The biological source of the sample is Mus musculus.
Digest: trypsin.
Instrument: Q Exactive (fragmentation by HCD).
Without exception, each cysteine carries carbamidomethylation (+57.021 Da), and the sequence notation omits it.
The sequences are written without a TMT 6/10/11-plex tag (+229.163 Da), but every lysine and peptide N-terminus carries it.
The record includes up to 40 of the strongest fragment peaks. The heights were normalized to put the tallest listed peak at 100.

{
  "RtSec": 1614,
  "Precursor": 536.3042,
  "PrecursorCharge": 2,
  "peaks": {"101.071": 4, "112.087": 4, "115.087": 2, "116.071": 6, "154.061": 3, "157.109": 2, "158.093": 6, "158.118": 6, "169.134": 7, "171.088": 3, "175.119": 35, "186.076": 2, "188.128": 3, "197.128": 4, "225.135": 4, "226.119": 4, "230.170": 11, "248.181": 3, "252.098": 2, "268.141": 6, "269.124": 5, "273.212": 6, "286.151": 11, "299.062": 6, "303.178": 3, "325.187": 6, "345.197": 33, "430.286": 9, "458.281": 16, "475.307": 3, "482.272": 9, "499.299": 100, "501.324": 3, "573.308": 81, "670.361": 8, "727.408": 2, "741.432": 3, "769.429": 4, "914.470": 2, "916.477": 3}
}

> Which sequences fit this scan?
DIDPVQR - almost certain

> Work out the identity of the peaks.
499.299,y4+
573.308,b3+
175.119,y1+
345.197,b1+
458.281,b2+
286.151,y2-NH3+
230.170,intact tag
430.286,a2+
482.272,y4-NH3+
670.361,b4+
169.134,internal-PV-CO
325.187,internal-PVQ
158.093,y1-NH3+
197.128,internal-PV
112.087,immonium R-NH3
101.071,immonium Q
769.429,b5+
303.178,y2+
741.432,a5+
727.408,y6+
157.109,y1-H2O+